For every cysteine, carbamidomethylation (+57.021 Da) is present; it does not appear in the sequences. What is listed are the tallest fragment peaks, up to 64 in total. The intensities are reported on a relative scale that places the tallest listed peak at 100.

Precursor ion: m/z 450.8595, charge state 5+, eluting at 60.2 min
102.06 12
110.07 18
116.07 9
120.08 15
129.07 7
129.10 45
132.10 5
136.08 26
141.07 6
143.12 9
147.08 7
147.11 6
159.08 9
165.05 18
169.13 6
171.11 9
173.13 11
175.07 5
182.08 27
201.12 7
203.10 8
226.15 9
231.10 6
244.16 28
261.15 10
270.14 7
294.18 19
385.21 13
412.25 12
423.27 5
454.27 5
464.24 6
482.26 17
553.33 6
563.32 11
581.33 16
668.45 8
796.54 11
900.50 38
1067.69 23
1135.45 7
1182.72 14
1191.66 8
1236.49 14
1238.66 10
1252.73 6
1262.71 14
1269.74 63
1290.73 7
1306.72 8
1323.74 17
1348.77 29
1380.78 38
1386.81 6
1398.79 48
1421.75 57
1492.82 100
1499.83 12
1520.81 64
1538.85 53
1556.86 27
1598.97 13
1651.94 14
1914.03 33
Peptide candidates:
- SSLPPVLGTESDATVKKKPAPK, almost certain
Modified residues: none; Theoretical neutral mass: 2249.2631 Da; Precursor mass error: -0.9 ppm; Intensity explained: 45%; Bond coverage: 15 of 21; Protein: Myosin light chain kinase, smooth muscle (Mylk, Q6PDN3); Order taken from the database: L3-P4, A13-V15, P19-A20
Peaks accounted for:
* 102.06 = imm. E
* 129.10 = y(1)-H2O+
* 147.08 = a(2)+
* 147.11 = y(1)+
* 175.07 = b(2)+
* 226.15 = y(2)-H2O+
* 244.16 = y(2)+
* 270.14 = b(3)-H2O+
* 294.18 = int PPV
* 385.21 = b(4)+
* 412.25 = y(4)+
* 454.27 = a(5)+
* 482.26 = b(5)+
* 563.32 = b(6)-H2O+
* 581.33 = b(6)+
* 668.45 = y(6)+
* 796.54 = y(7)+
* 1067.69 = y(10)+
* 1182.72 = y(11)+
* 1252.73 = y(12)-NH3+
* 1269.74 = y(12)+
* 1380.78 = y(13)-H2O+
* 1398.79 = y(13)+
* 1499.83 = y(14)+
* 1538.85 = y(15)-H2O+
* 1556.86 = y(15)+
* 1651.94 = y(16)-H2O+

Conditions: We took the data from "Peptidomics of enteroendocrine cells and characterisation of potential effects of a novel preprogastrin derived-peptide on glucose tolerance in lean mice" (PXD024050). Organism of origin: Mus musculus. Peptides analyzed as is, no protease digest. Acquisition was done on Q Exactive.